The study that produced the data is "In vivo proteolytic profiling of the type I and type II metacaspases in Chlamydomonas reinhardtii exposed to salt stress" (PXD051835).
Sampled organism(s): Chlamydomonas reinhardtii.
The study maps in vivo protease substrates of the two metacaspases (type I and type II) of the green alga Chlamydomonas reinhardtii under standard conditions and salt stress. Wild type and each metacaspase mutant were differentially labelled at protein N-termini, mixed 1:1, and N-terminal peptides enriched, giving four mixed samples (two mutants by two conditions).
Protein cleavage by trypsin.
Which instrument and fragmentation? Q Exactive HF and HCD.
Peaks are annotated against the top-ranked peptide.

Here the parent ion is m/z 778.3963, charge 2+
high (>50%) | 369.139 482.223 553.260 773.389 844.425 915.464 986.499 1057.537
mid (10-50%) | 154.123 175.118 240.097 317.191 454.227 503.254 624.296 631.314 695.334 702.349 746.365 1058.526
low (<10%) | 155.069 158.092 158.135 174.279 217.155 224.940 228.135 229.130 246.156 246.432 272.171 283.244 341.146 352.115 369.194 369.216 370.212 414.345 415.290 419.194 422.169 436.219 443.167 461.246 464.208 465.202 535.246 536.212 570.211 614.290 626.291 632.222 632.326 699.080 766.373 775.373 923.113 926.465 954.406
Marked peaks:
175.118,y1 +R
246.156,y2 +A
317.191,y3 +A
503.254,y5 +GE
631.314,y6 +Q
702.349,y7 +A
773.389,y8 +A
844.425,y9 +A
915.464,y10 +A
986.499,y11 +A
1057.537,y12 +A
158.092,y1-NH3
614.290,y6-NH3
240.097,b2-NH3
369.139,b3-NH3
482.223,b4-NH3
553.260,b5-NH3
624.296,b6-NH3
695.334,b7-NH3
766.373,b8-NH3
229.130,a2
Peptide: QQELAAAAAAQGEAAR
How sure: almost certain
PTMs: none | Precursor error: +1.9 ppm | Share of listed intensity explained: 77% | Bonds covered: 11 of 15 | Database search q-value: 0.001 | Precursor neutral mass: 1554.778 Da | Order not fixed by the main ion series: Q1-L4, G12-E13